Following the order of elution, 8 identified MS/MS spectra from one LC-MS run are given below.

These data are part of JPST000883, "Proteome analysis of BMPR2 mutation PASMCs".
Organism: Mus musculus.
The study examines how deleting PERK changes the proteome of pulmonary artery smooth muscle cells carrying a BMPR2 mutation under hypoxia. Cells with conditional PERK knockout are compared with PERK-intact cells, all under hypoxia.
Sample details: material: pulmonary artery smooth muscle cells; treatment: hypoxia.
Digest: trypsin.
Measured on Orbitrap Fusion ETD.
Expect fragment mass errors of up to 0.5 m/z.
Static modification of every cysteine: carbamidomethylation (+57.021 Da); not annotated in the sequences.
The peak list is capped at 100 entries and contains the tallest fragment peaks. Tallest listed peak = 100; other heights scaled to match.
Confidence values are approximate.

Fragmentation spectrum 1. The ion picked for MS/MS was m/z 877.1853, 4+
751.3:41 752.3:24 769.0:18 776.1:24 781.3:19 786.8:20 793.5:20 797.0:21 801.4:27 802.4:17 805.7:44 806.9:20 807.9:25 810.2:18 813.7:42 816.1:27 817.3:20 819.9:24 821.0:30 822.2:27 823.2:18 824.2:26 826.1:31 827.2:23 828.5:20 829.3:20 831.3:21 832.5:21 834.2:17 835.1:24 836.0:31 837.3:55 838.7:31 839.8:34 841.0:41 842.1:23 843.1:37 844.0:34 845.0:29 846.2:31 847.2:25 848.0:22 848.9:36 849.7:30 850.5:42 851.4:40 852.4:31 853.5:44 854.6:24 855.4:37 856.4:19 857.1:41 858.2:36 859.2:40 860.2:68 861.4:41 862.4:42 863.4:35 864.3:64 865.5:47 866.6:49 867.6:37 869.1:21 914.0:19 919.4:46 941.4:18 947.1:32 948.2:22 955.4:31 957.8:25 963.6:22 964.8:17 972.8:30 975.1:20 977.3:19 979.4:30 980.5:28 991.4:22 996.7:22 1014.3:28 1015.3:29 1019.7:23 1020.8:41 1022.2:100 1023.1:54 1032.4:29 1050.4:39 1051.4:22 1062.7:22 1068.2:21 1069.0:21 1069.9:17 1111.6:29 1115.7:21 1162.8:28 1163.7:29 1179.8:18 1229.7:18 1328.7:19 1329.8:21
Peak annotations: [(751.3, "y6"), (850.5, "y7 +V"), (979.4, "y8 +E"), (1050.4, "y9 +A"), (839.8, "y15²⁺"), (941.4, "b8"), (1328.7, "b24²⁺"), (752.3, "y6 M+1"), (1051.4, "y9 M+1")]
Best candidate: NLAPTWEELSKKEFPGLSDVTIAEVDCTAER
Estimated confidence: 0.90
Chemical formula: C153H241N39O53S | Mass error: +1.1 ppm | Cleavages seen: 6 of 30 | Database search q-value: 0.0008 | Taxon: Mus musculus

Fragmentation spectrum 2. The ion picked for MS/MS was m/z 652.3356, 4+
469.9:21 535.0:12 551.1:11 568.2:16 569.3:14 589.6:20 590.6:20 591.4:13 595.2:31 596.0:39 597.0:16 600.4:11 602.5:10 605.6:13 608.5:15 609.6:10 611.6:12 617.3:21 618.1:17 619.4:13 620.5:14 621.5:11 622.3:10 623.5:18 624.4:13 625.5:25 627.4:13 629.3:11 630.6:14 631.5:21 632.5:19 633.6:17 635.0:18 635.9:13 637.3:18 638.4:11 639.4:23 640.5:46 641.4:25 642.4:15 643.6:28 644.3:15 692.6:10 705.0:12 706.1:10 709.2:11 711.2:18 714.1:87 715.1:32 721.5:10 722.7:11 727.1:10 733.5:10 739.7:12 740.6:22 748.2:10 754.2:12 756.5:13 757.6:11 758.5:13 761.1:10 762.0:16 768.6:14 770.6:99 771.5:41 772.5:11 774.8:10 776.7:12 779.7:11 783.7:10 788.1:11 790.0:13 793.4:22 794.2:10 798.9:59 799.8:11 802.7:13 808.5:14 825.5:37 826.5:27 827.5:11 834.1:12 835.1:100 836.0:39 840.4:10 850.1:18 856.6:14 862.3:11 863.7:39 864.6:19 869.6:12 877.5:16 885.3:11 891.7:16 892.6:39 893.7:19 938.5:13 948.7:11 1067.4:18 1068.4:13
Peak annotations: [(714.1, "y12²⁺"), (770.6, "y13²⁺ +L"), (835.1, "y14²⁺ +E"), (891.7, "y15²⁺ +L"), (948.7, "y16²⁺ +N"), (798.9, "y22³⁺"), (640.5, "b7"), (825.5, "b9 +AN"), (938.5, "b10 +L"), (1067.4, "b11 +E"), (641.4, "b7 M+1"), (1068.4, "b11 M+1")]
Best candidate: VLGPDSAANLELINTWVAENTNHK
Estimated confidence: 0.99
Chemical formula: C114H180N32O38 | Mass error: -0.1 ppm | Cleavages seen: 7 of 23 | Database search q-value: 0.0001 | Taxon: Mus musculus

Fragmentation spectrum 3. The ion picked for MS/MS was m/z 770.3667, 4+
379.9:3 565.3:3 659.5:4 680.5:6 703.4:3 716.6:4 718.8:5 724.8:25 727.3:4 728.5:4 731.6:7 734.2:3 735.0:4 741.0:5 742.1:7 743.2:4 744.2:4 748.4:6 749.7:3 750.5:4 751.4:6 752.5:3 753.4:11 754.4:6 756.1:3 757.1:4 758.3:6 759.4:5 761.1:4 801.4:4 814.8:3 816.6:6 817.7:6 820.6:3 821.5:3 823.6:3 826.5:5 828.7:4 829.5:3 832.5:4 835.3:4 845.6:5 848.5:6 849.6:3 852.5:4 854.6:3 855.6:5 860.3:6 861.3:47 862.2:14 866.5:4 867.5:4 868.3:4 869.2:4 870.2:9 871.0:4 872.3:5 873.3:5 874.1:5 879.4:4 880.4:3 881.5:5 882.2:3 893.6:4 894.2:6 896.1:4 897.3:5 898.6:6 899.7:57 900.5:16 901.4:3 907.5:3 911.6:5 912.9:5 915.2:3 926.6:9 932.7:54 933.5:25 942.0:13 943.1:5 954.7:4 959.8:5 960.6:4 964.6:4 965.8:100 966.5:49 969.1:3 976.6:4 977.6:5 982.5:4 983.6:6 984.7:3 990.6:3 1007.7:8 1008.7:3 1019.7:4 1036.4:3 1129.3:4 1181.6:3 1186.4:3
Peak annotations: [(942.0, "y14²⁺"), (1007.7, "y15²⁺ +M"), (753.4, "y17³⁺ +GW"), (861.3, "y20³⁺ +PLN"), (899.7, "y21³⁺ +D"), (932.7, "y22³⁺ +V"), (879.4, "b9"), (926.6, "y22-H2O³⁺"), (965.8, "y23³⁺ or b16-H2O²⁺")]
Best candidate: AIVVDPLNGWMYWTDWEEDPKDSRR
Estimated confidence: 0.99
Chemical formula: C139H200N36O42S | Mass error: +1.1 ppm | Cleavages seen: 7 of 24 | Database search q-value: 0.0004 | Taxon: Mus musculus

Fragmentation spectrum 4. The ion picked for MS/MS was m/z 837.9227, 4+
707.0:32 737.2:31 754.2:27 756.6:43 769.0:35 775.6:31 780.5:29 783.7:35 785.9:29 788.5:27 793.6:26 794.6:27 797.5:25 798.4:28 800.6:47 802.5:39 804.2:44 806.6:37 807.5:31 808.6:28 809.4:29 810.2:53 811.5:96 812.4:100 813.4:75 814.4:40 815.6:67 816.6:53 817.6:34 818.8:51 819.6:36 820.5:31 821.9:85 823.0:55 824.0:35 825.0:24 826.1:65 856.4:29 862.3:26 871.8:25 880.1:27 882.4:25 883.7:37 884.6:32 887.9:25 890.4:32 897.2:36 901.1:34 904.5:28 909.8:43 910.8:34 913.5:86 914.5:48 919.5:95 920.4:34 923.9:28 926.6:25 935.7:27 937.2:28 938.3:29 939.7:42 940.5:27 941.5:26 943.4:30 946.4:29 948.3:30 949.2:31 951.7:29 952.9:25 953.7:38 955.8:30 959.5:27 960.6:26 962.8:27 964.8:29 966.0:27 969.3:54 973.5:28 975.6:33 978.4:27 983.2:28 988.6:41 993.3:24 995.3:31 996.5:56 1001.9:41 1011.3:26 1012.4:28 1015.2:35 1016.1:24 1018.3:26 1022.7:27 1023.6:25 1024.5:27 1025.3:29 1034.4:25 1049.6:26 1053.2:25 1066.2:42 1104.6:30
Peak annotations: [(780.5, "y6"), (996.5, "y8 +TD"), (919.5, "y16²⁺"), (969.3, "y17²⁺ +V"), (812.4, "b8"), (756.6, "b15²⁺"), (901.1, "b18²⁺ +AFA")]
Best candidate: SSQPEALVSLTNNAVAFAPLQTLTDEEIMMK
Estimated confidence: 0.90
Chemical formula: C145H238N36O50S2 | Mass error: -0.4 ppm | Cleavages seen: 6 of 30 | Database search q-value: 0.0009 | Taxon: Mus musculus

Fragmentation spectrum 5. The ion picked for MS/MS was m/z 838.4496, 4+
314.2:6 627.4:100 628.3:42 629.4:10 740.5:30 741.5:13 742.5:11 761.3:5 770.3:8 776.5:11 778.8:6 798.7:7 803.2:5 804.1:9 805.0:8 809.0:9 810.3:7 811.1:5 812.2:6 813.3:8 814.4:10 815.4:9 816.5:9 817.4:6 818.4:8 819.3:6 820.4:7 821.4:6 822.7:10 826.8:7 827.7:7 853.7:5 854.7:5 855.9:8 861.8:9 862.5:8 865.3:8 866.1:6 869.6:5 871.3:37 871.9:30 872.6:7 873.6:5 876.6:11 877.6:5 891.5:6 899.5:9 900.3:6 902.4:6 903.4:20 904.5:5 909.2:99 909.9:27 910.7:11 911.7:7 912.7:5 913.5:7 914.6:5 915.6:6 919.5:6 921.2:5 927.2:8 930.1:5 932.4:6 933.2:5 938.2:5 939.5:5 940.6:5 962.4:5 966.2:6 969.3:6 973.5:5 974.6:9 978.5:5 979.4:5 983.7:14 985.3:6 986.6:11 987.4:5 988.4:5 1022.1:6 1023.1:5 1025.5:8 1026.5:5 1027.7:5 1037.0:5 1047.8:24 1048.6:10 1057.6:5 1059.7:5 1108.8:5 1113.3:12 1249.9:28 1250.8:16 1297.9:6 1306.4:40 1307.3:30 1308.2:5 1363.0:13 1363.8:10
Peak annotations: [(627.4, "y5"), (740.5, "y6 +I"), (853.7, "y7 +L"), (910.7, "y8 +G"), (1025.5, "y9 +D"), (921.2, "y16²⁺"), (876.6, "b13²⁺"), (983.7, "b15²⁺ +TL"), (1047.8, "b16²⁺ +Q"), (1113.3, "b17²⁺ +M"), (1249.9, "b20²⁺ +TDG"), (1306.4, "b21²⁺ +L"), (871.3, "b21³⁺"), (1363.0, "b22²⁺ +I"), (909.2, "b22³⁺"), (974.6, "b15-H2O²⁺"), (628.3, "y5 M+1"), (741.5, "y6 M+1"), (911.7, "y8 M+1"), (1026.5, "y9 M+1")]
Best candidate: IFVWDWQRHEIIQTLQMTDGLIPLEIR
Estimated confidence: 0.99
Chemical formula: C155H240N40O41S | Mass error: +1.4 ppm | Cleavages seen: 10 of 26 | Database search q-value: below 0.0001

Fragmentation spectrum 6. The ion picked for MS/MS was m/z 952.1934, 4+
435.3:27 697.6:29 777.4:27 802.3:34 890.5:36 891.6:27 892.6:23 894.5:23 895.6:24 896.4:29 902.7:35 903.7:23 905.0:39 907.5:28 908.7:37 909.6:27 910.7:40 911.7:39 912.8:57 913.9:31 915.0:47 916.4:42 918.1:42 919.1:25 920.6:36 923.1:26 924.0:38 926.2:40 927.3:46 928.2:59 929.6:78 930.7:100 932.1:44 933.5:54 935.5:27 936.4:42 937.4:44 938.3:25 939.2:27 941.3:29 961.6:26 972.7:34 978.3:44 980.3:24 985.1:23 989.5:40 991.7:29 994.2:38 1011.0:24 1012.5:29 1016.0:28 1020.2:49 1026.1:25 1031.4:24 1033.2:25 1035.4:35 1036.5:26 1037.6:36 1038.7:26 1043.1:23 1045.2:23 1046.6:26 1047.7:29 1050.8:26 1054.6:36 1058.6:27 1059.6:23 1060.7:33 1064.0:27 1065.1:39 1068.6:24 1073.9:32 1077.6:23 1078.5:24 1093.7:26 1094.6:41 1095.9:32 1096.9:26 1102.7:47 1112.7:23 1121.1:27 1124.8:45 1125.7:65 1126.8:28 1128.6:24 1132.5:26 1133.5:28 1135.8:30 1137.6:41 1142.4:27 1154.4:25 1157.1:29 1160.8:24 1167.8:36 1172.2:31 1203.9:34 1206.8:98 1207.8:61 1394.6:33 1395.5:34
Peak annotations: [(435.3, "y3 +FLR"), (777.4, "y6 +QLT"), (890.5, "y7 +I"), (961.6, "y8 +A"), (1060.7, "y9 +V"), (1020.2, "y19²⁺"), (1206.8, "y22²⁺ +PFE"), (1394.6, "b12"), (1102.7, "b19²⁺"), (1093.7, "b19-H2O²⁺"), (1395.5, "b12 M+1")]
Best candidate: HVWFGESMTDGFPFEYGSEGSDPADVAIQLTFLR
Estimated confidence: 0.90
Chemical formula: C174H245N41O54S | Mass error: +1.0 ppm | Cleavages seen: 8 of 33 | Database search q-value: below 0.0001 | Taxon: Mus musculus

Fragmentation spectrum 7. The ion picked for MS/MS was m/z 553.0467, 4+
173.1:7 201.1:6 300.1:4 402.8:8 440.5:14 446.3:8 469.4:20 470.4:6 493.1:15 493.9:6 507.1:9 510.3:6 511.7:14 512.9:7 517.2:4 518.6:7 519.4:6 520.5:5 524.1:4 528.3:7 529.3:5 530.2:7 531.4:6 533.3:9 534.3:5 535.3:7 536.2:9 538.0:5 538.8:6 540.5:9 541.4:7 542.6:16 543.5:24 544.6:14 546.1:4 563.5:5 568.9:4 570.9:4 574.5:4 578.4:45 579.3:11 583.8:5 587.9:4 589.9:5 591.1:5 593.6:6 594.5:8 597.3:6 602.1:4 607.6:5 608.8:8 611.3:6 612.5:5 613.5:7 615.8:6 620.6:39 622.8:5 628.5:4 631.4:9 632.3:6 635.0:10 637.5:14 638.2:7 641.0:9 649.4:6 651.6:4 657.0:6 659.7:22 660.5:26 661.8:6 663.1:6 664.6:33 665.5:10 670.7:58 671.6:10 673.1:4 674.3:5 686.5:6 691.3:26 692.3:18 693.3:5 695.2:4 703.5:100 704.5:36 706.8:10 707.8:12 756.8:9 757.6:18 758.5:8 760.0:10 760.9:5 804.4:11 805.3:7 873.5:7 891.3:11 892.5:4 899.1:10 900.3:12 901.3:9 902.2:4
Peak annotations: [(597.3, "y5"), (542.6, "y9²⁺"), (578.4, "y10²⁺ +A"), (659.7, "y11²⁺ +Y"), (440.5, "y11³⁺"), (703.5, "y12²⁺ +S"), (469.4, "y12³⁺"), (760.0, "y13²⁺ +L"), (507.1, "y13³⁺"), (899.1, "y15²⁺ +DY"), (637.5, "y16³⁺ +L"), (670.7, "y17³⁺ +V"), (201.1, "b2 +SL"), (300.1, "b3 +V"), (528.3, "b5 +LD"), (691.3, "b6 +Y"), (804.4, "b7 +L"), (891.3, "b8 +S"), (173.1, "a2"), (805.3, "b7 M+1"), (892.5, "b8 M+1")]
Best candidate: SLVLDYLSYAVFQLGDLHR
Estimated confidence: 0.99
Chemical formula: C103H157N25O29 | Mass error: -0.1 ppm | Cleavages seen: 10 of 18 | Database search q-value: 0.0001 | Taxon: Mus musculus

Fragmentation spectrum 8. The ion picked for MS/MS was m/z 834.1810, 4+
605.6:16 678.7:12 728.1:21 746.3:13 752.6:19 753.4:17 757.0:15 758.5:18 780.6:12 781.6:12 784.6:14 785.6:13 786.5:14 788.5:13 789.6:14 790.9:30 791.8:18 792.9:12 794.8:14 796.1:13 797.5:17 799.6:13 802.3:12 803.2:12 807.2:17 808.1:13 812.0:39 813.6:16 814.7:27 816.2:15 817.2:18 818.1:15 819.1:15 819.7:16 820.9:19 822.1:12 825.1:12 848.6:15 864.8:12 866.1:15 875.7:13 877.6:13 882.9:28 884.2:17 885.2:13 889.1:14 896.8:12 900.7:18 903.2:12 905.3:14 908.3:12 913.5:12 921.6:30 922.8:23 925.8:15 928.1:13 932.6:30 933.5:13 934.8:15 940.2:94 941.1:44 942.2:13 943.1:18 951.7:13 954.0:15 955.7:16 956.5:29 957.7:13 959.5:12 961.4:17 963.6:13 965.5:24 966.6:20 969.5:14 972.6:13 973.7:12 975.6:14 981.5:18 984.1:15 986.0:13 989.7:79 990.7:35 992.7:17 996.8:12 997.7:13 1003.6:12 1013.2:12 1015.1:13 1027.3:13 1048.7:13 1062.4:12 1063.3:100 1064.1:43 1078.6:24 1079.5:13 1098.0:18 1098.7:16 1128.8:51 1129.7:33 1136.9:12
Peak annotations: [(940.2, "y17²⁺"), (989.7, "y18²⁺ +V"), (1063.3, "y19²⁺ +F"), (1128.8, "y20²⁺ +M"), (965.5, "b8"), (1078.6, "b9 +I"), (1079.5, "b9 M+1")]
Best candidate: YADQKDMIIMFVDSYDVILASSPTELLKK
Estimated confidence: 0.90
Chemical formula: C151H241N33O47S2 | Mass error: +0.7 ppm | Cleavages seen: 5 of 28 | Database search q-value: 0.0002 | Taxon: Mus musculus